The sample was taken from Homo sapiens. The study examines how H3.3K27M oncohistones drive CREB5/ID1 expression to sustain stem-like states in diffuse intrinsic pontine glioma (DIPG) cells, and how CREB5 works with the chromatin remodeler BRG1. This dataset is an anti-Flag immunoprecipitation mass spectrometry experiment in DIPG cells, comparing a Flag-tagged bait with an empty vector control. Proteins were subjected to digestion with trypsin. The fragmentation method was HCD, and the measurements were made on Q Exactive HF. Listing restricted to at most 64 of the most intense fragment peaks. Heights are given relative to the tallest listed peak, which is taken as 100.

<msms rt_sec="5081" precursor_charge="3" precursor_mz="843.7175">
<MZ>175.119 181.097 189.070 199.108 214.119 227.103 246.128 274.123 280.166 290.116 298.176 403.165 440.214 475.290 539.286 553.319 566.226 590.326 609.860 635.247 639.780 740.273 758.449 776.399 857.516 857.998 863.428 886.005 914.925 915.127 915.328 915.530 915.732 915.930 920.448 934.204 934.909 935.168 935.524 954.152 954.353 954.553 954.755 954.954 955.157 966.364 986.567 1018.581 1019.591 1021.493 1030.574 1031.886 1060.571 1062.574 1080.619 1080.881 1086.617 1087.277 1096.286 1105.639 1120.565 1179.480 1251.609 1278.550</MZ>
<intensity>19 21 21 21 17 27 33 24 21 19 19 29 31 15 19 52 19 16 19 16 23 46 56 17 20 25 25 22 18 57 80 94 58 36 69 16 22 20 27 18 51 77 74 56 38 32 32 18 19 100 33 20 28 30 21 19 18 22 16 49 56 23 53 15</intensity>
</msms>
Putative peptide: C[Propionamide]VEYC[Propionamide]PEVNVMVTGSWDQTVK (near certain, 99%)
Modifications: propionamide on C1 and propionamide on C5
Chemical formula: C109H169N27O36S3
Precursor error: -3.1 ppm
Share of listed intensity explained: 29%
Bond coverage: 13 of 20
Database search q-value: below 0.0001
Measured neutral mass: 2528.131 Da
Order not fixed by the main ion series: C1-V2, P6-E7, V8-N9, W16-D17, Q18-K21
Fragment ions:
246.128	a2
274.123	b2
403.165	b3
440.214	int PEVN
475.290	y4
539.286	int PEVNV
566.226	b4
740.273	b5
776.399	y6
863.428	y7
920.448	y8
966.364	b7
1021.493	y9
1120.565	y10
1179.480	b9
1251.609	y11
1278.550	b10